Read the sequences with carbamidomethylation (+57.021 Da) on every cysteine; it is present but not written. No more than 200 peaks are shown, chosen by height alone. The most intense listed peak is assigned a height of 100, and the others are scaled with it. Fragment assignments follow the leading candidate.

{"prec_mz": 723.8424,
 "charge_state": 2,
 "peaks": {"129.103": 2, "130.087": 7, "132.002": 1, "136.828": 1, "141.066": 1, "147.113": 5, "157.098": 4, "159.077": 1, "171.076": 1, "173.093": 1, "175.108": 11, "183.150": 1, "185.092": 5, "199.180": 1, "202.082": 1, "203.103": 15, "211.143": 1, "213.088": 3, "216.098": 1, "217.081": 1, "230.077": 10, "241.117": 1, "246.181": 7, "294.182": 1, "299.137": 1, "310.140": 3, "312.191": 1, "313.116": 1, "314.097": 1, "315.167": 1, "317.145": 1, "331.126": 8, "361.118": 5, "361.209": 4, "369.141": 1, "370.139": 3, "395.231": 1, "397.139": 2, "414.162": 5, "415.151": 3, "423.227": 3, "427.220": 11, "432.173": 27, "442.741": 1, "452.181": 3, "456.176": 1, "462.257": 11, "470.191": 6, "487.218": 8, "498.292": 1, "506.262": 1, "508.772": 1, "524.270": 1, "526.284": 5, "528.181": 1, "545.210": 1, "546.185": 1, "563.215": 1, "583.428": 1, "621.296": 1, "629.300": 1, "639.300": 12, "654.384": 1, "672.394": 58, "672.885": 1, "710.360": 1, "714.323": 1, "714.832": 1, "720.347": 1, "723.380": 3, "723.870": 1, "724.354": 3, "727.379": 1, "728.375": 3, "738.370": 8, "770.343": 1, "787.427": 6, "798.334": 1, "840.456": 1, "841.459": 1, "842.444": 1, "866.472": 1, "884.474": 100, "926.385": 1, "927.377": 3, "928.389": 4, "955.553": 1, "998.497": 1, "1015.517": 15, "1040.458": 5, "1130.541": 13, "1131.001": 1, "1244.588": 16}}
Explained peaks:
147.11: y1
246.18: y2
361.21: y3
462.26: y4
672.39: y6
787.43: y7
884.47: y8
442.74: y8++
1015.52: y9
1130.54: y10
1244.59: y11
203.10: b2
317.15: b3
432.17: b4
563.22: b5
129.10: y1-H2O
130.09: y1-NH3
654.38: y6-H2O
866.47: y8-H2O
998.50: y9-NH3
185.09: b2-H2O
299.14: b3-H2O
414.16: b4-H2O
415.15: b4-NH3
546.19: b5-NH3
175.11: a2
183.15: internal-PI-CO
202.08: internal-ND-CO
211.14: internal-PI
213.09: internal-PD
216.10: internal-TN
217.08: internal-TD
230.08: internal-ND
294.18: internal-PIT-H2O
310.14: internal-PDP
312.19: internal-PIT
313.12: internal-TND-H2O
331.13: internal-TND
361.12: internal-NDM
423.23: internal-PDPI
427.22: internal-DPIT
524.27: internal-PDPIT
526.28: internal-PITDV
639.30: internal-PDPITD
ID: TTNDMPDPITDVK [confident]
Modified residues: none; Monoisotopic mass: 1445.6708 Da; Precursor error: -0.4 ppm; Protein's organism: Trichoplusia ni; Precursor neutral mass: 1445.670 Da

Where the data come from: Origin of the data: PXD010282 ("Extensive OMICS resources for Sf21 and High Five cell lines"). The study covers Spodoptera frugiperda and Trichoplusia ni. Sample details: strain: High Five; material: cells; extract: tryptic peptides, high pH reversed-phase prefractionated; method: MaxQuant Andromeda peak list, HCD FTMS. Proteins were proteolysed with trypsin. The peak lists were processed by MaxQuant, which moves fragments of known charge to their 1+ m/z.